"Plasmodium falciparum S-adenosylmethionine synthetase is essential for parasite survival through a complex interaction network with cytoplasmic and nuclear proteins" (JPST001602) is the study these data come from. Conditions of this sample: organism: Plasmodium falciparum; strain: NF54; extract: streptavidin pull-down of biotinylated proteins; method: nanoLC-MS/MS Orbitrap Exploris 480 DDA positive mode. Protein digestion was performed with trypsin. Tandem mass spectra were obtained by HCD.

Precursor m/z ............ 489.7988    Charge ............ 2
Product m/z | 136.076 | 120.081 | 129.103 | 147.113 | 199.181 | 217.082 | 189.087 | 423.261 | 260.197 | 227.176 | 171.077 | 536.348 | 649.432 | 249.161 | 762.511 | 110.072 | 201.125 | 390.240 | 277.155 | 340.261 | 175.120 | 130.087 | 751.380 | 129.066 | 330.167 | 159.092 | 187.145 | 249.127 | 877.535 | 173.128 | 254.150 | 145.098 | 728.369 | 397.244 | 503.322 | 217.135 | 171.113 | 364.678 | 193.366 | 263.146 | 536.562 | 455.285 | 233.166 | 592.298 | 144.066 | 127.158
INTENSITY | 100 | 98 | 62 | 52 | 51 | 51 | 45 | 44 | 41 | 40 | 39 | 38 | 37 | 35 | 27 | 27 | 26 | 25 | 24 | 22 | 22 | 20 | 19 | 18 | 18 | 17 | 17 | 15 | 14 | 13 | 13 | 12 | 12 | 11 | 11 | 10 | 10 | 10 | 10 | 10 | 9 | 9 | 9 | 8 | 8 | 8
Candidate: TDLIIYIK
P(correct): 0.99
Matched intensity: 63%
Observed mass: 977.583 Da
Order not shown by the fragments: none
Peaks accounted for: 129.103: y1-H2O, 130.087: y1-NH3, 136.076: imm Y, 147.113: y1, 189.087: a2, 199.181: internal-LI-CO, 217.082: b2, 227.176: internal-LI, 249.161: internal-IY-CO, 260.197: y2, 277.155: internal-IY, 330.167: b3, 340.261: internal-LII, 390.240: internal-IIY, 423.261: y3, 455.285: internal-DLII, 503.322: internal-LIIY, 536.348: y4, 649.432: y5, 762.511: y6, 877.535: y7